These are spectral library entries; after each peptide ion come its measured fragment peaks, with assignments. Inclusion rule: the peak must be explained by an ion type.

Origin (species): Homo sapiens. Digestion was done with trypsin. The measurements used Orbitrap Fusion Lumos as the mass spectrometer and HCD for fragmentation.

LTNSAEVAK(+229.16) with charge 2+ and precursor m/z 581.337
#1 159.076 : 2% <int SA>
#2 174.087 : 4% <int NS-CO>
#3 184.071 : 2% <int NS-H2O>
#4 187.144 : 10% <a2>
#5 197.128 : 6% <b2-H2O>
#6 198.086 : 2% <int TN-H2O>
#7 201.087 : 3% <int AE>
#8 202.082 : 13% <int NS>
#9 215.139 : 10% <b2>
#10 216.097 : 6% <int TN>
#11 230.170 : 20% <intact tag>
#12 255.108 : 4% <int NSA-H2O>
#13 270.109 : 2% <int SAE-H2O>
#14 273.119 : 8% <int NSA>
#15 285.119 : 8% <int TNS-H2O>
#16 288.119 : 4% <int SAE>
#17 300.155 : 2% <int AEV>
#18 303.129 : 5% <int TNS>
#19 311.172 : 6% <b3-H2O>
#20 329.183 : 2% <b3>
#21 374.166 : 2% <int TNSA>
#22 376.276 : 43% <y1>
#23 398.204 : 5% <b4-H2O>
#24 402.162 : 6% <int NSAE>
#25 416.215 : 3% <b4>
#26 447.313 : 100% <y2>
#27 469.238 : 3% <b5-H2O>
#28 546.381 : 65% <y3>
#29 657.412 : 11% <y4-H2O>
#30 675.423 : 67% <y4>
#31 746.460 : 36% <y5>
#32 815.481 : 3% <y6-H2O>
#33 833.492 : 23% <y6>
#34 930.510 : 3% <y7-NH3>
#35 947.534 : 11% <y7>
Estimated confidence: 0.99

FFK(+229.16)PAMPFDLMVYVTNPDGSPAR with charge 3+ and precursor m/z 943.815
#1 120.080 : 25% <immonium F>
#2 136.075 : 29% <immonium Y>
#3 141.102 : 20% <int PA-CO>
#4 169.097 : 38% <int PA>
#5 175.118 : 15% <y1>
#6 217.133 : 14% <int PF-CO>
#7 230.170 : 52% <intact tag>
#8 245.129 : 12% <int PF>
#9 300.138 : 15% <int PAM>
#10 326.182 : 21% <y3-NH3>
#11 343.208 : 17% <y3>
#12 360.155 : 76% <int PFD>
#13 473.240 : 22% <int PFDL>
#14 476.270 : 11% <b6(2+)>
#15 487.263 : 100% <y5>
#16 491.197 : 10% <int MPFD>
#17 505.334 : 17% <int FK(+229.16)>
#18 604.277 : 14% <int PFDLM>
#19 624.409 : 10% <a3>
#20 652.402 : 67% <b3>
#21 655.846 : 12% <b9(2+)>
#22 659.288 : 18% <int PAMPFD>
#23 699.342 : 76% <y7>
#24 703.349 : 18% <int PFDLMV>
#25 712.386 : 47% <b10(2+)>
#26 777.907 : 17% <b11(2+)>
#27 796.358 : 11% <y8-NH3>
#28 813.384 : 41% <y8>
#29 820.490 : 20% <b5>
#30 914.432 : 92% <y9>
#31 923.537 : 16% <a6>
#32 951.530 : 62% <b6>
#33 1013.501 : 58% <y10>
#34 1176.563 : 97% <y11>
#35 1275.633 : 36% <y12>
#36 1310.676 : 10% <b9>
#37 1406.674 : 17% <y13>
Estimated confidence: 0.98

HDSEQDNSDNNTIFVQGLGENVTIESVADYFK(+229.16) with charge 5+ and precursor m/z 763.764
#1 110.071 : 11% <immonium H>
#2 120.081 : 60% <immonium F>
#3 136.075 : 41% <immonium Y>
#4 187.071 : 8% <int GE>
#5 187.144 : 17% <int TI-CO>
#6 215.139 : 9% <int TI>
#7 230.170 : 22% <intact tag>
#8 253.093 : 13% <b2>
#9 301.114 : 8% <int GEN>
#10 376.276 : 100% <y1>
#11 469.167 : 10% <b4>
#12 523.344 : 97% <y2>
#13 597.226 : 14% <b5>
#14 670.241 : 26% <b12-H2O(2+)>
#15 679.248 : 27% <b12(2+)>
#16 686.406 : 40% <y3>
#17 712.255 : 11% <b6>
#18 801.437 : 46% <y4>
#19 826.288 : 7% <b7>
#20 872.471 : 48% <y5>
#21 971.550 : 9% <y6>
#22 1028.355 : 11% <b9>
#23 1058.566 : 10% <y7>
#24 1142.403 : 9% <b10>
#25 1187.628 : 11% <y8>
#26 1339.469 : 10% <b12-H2O>
#27 1357.476 : 7% <b12>
#28 1453.553 : 8% <b13-NH3>
Estimated confidence: 0.99

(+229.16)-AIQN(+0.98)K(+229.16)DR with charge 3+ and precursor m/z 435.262
#1 158.092 : 11% <y1-NH3>
#2 175.119 : 94% <y1>
#3 230.171 : 100% <intact tag>
#4 273.213 : 16% <a1>
#5 301.208 : 68% <b1>
#6 324.206 : 70% <y3(2+)>
#7 381.720 : 24% <y4(2+)>
#8 414.292 : 31% <b2>
#9 502.284 : 12% <y6(2+)>
#10 507.821 : 8% <b5(2+)>
#11 542.356 : 8% <b3>
#12 565.332 : 31% <b6(2+)>
#13 657.378 : 34% <b4>
Estimated confidence: 0.99